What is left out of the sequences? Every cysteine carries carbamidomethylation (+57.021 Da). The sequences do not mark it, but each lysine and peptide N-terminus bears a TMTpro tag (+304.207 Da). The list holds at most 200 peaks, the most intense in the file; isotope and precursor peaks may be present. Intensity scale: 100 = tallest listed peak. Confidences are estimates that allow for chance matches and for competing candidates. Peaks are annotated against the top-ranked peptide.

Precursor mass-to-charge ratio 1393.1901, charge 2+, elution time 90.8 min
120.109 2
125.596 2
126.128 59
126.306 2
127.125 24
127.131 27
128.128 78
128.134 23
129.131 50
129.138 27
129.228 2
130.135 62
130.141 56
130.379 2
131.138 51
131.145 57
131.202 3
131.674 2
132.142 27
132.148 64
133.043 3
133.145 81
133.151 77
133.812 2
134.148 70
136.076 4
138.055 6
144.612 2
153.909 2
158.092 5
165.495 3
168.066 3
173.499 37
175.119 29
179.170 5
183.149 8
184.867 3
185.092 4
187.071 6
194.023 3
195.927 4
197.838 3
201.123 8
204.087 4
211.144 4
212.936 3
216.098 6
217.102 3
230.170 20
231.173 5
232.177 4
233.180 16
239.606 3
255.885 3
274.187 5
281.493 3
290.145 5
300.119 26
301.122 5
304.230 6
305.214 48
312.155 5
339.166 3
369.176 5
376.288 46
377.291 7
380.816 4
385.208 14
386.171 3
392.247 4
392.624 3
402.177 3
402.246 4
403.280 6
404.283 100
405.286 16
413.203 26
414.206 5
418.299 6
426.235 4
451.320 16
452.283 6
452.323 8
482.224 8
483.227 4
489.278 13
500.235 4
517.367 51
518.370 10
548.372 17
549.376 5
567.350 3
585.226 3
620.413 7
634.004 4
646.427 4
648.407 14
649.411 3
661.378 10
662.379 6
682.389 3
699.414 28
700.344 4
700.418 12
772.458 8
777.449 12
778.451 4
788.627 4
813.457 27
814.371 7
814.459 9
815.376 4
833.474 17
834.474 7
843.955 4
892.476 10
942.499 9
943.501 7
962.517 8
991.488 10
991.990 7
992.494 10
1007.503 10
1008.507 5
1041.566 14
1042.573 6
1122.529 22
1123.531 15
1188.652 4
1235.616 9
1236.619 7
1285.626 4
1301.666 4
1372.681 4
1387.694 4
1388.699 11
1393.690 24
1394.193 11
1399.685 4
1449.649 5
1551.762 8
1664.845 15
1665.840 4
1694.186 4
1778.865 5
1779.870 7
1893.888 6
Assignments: 175.12 is y1+, 274.19 is y2+, 402.25 is y3+, 489.28 is y4+, 699.41 is y6+, 813.46 is y7+, 942.50 is y8+, 1041.57 is y9+, 1387.69 is y12+, 1778.87 is y15+, 1893.89 is y16+, 404.28 is b1+, 517.37 is b2+, 648.41 is b3+, 777.45 is b4+, 892.48 is b5+, 1007.50 is b6+, 1122.53 is b7+, 1235.62 is b8+, 158.09 is y1-NH3+, 682.39 is y6-NH3+, 376.29 is a1+, 620.41 is a3+, 183.15 is int PI-CO, 201.12 is int IS, 211.14 is int PI, 216.10 is int SQ, 426.24 is int PISQ, 133.04 is imm C(cam), 136.08 is imm Y, 305.21 is cleaved tag, 126.13 is reporter ion, 127.13 is reporter ion, 127.13 is reporter ion, 128.13 is reporter ion, 128.13 is reporter ion, 129.13 is reporter ion, 129.14 is reporter ion, 130.14 is reporter ion, 130.14 is reporter ion, 131.14 is reporter ion, 131.15 is reporter ion, 132.14 is reporter ion, 132.15 is reporter ion, 133.15 is reporter ion, 133.15 is reporter ion, 134.15 is reporter ion, 377.29 is a1+ isotope, 405.29 is b1+ isotope, 518.37 is b2+ isotope, 649.41 is b3+ isotope, 700.42 is y6+ isotope, 778.45 is b4+ isotope, 814.46 is y7+ isotope, 943.50 is y8+ isotope, 1008.51 is b6+ isotope, 1042.57 is y9+ isotope, 1123.53 is b7+ isotope, 1236.62 is b8+ isotope, 1779.87 is y15+ isotope
Candidate sequences:
* VLMEDDDLYSCVVENPISQVR - secure
Elemental formula: C113[13C]7H194N28[15N]2O41S2 | Theoretical neutral mass: 2784.3635 Da | Explained intensity: 71% | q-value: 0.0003 | From protein: Hepatic and glial cell adhesion molecule (Hepacam, A0A8I6B3X3) | Residues: 207-227 | Taxon: Rattus norvegicus | Measured neutral mass: 2784.366 Da | Stretches of unproven order: S10-V12, P16-I17

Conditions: The sample was taken from Rattus norvegicus. The sample: material: whole brain. Protein digestion was performed with trypsin. MS/MS on Orbitrap Fusion, fragmentation by HCD.